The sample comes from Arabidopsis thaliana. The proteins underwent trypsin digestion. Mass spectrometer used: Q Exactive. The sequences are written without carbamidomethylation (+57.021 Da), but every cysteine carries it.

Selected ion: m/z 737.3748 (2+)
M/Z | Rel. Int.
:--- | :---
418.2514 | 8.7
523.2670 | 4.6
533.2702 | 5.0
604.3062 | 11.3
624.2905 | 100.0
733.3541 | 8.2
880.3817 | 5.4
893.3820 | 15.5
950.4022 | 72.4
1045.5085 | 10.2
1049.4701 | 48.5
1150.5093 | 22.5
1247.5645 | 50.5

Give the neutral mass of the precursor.
The m/z less the proton mass (1.00728), all multiplied by 2, is 1472.735 Da.

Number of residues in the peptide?
Length: 14 residues.

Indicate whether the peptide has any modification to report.
No, none to report.

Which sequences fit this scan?
LLPTVGCEADAATR
Confidence: 0.99

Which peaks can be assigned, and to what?
ion	m/z
y5	533.2702
y6 +A	604.3062
y7 +E	733.3541
y8 +C	893.3820
y9 +G	950.4022
y10 +V	1049.4701
y11 +T	1150.5093
y12 +P	1247.5645
y12 2+	624.2905

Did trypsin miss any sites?
No missed cleavages.

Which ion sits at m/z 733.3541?
m/z 733.3541 corresponds to y7, i.e. the last 7 residues (EADAATR), charge 1+.